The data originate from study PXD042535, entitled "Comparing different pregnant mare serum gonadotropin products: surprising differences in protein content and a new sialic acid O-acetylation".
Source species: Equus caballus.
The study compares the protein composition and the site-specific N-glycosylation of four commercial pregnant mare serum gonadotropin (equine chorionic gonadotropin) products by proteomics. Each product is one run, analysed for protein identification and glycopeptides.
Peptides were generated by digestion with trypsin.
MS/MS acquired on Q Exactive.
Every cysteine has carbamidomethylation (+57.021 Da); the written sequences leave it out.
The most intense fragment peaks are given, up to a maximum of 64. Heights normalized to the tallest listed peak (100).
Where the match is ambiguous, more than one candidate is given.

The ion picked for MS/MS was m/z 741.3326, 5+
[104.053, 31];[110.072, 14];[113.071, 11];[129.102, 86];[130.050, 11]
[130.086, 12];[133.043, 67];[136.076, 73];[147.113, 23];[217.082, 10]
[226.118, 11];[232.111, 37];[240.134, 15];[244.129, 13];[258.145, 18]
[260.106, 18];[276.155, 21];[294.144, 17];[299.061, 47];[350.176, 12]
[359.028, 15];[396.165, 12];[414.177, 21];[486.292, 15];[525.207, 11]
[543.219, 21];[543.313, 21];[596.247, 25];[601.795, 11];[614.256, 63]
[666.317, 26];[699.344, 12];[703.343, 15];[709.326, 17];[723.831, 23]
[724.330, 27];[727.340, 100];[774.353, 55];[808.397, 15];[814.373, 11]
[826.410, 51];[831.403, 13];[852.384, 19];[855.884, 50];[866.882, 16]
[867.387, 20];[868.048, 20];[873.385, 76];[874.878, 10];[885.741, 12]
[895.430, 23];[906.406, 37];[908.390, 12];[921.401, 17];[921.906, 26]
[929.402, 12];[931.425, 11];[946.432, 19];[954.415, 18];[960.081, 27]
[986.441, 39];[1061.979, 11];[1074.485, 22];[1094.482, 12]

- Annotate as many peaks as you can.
  147.113 y1 | 276.155 y2 | 486.292 y4 | 543.313 y5 | 703.343 y6 | 831.403 y7 | 946.432 y8 | 1074.485 y9 | 601.795 y10^2 | 666.317 y11^2 | 723.831 y12^2 | 774.353 y13^2 | 855.884 y14^2 | 921.401 y15^2 | 724.330 y18^3 | 873.385 y22^3 | 906.406 y23^3 | 414.177 b3 | 543.219 b4 | 614.256 b5 | 727.340 b6 | 826.410 b7 | 986.441 b8 | 874.878 b15^2 | 931.425 b16^2 | 129.102 y1-H2O | 130.086 y1-NH3 | 258.145 y2-H2O | 814.373 y7-NH3 | 929.402 y8-NH3 | 396.165 b3-H2O | 525.207 b4-H2O | 596.247 b5-H2O | 709.326 b6-H2O | 808.397 b7-H2O | 699.344 a6 | 217.082 internal SE | 232.111 internal VC-CO | 244.129 internal DK | 260.106 internal VC | 104.053 Imm-M | 110.072 Imm-H | 133.043 Imm-C(cam) | 136.076 Imm-Y | 921.906 y15^2+i

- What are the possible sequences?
  EFHEAIVCVGM(ox)DKSEIMYTDEKQDQCGPLEK
How sure: probable, 85%
Could also be: EFHEAIVCVGMDKSEIM(ox)YTDEKQDQCGPLEK (unlikely, 15%)
Positional isomers that this scan does not fully resolve.

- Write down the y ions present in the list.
  y1, y2, y4, y5, y6, y7, y8, y9, y10, y11, y12, y13, y14, y15, y18, y22 and y23.